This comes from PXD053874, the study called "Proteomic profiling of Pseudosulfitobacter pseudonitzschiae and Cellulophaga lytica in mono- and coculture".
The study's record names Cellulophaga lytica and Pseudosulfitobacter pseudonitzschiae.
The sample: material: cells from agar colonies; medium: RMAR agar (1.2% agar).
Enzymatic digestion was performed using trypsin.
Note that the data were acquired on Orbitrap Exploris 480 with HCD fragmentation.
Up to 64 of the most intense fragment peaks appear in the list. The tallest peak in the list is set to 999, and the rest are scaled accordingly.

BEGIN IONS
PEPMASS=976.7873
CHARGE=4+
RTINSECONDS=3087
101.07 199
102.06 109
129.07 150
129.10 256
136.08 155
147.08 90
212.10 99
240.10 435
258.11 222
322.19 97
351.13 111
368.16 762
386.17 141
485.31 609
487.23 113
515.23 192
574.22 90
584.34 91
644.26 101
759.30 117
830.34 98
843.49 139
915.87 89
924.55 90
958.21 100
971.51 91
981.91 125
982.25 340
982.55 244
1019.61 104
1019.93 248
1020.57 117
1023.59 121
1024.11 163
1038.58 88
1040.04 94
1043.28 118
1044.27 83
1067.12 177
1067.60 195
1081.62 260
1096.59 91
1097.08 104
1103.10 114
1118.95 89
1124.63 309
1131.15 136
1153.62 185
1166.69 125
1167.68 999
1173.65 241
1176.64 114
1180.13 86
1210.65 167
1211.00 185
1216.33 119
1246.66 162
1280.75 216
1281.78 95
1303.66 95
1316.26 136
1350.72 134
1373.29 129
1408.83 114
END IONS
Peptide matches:
* EQQFEDALAQLGELAKSPEANIIKLPNISASIPQLK | 0.99
Share of listed intensity explained: 65%; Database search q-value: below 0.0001; From protein: Isocitrate dehydrogenase [NADP] (Celly_0015, F0RFA8); Protein positions: 57-92; Measured neutral mass: 3903.120 Da
Peaks accounted for:
- y4, 485.31
- y8, 843.49
- y11 +PNI, 1167.68
- y11 2+, 584.34
- y12 +L, 1280.75
- y13 +K, 1408.83
- y19 2+, 1023.59
- y20 2+ +S, 1067.12
- y21 2+ +K, 1131.15
- y22 2+ +A, 1166.69
- y25 2+ +GEL, 1316.26
- y27 3+ +QL, 958.21
- y28 3+ +A, 981.91
- y29 3+ +L, 1019.61
- y30 3+ +A, 1043.28
- y31 3+ +D, 1081.62
- y32 3+ +E, 1124.63
- y33 3+ +F, 1173.65
- y34 3+ +Q, 1216.33
- b2 +EQ, 258.11
- b3 +Q, 386.17
- y1-H2O, 129.10
- b2-H2O, 240.10
- b3-H2O, 368.16
- b4-H2O, 515.23
- b5-H2O, 644.26
- b6-H2O, 759.30
- b7-H2O, 830.34
- b24-H2O 2+, 1303.66
- a1, 102.06
- internal PN, 212.10
- immonium Q, 101.07
- y28 3+ isotope, 982.25